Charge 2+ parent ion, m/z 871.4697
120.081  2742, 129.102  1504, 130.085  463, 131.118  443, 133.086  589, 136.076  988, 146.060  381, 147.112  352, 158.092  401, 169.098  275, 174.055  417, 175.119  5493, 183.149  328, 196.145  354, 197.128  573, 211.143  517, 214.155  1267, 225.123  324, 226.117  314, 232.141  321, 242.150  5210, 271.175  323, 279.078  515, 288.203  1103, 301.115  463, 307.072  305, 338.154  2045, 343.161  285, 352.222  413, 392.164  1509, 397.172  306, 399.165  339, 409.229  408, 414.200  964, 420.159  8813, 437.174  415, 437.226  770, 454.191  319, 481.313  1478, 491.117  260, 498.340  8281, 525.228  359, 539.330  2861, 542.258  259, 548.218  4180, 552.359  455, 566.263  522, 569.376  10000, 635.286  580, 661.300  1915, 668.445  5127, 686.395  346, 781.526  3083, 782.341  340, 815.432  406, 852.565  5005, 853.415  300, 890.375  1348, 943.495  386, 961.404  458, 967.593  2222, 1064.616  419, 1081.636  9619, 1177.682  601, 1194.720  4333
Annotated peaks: y1 +R 175.12, y2 +L 288.20, y4 +PL 498.34, y5 +A 569.38, y6 +V 668.45, y7 +L 781.53, y8 +A 852.57, y9 +D 967.59, y10 +N 1081.64, y11 +I 1194.72, b2 +C(+39.99)Y 307.07, b3 +L 420.16, b4 +Q 548.22, b5 +I 661.30, b7 +ND 890.38, b8 +A 961.40, y1-NH3 158.09, y2-NH3 271.18, y4-NH3 481.31, y10-NH3 1064.62, a2 279.08, a3 392.16, int AP 169.10, int PL-CO 183.15, int PL 211.14, int LQ-CO 214.16, int LQ 242.15, int NDA 301.12, int IND 343.16, int INDA 414.20, imm. Y 136.08
Plausible peptides:
1. C(+39.99)YLQINDALVAPLLR: 75%
2. something unlisted: 25%
Observed mass: 1740.925 Da

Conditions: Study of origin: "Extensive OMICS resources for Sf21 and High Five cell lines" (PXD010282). The study's record names Spodoptera frugiperda and Trichoplusia ni. Protease for the digest: trypsin. Charge deconvolution was applied to those fragments whose charge was readable.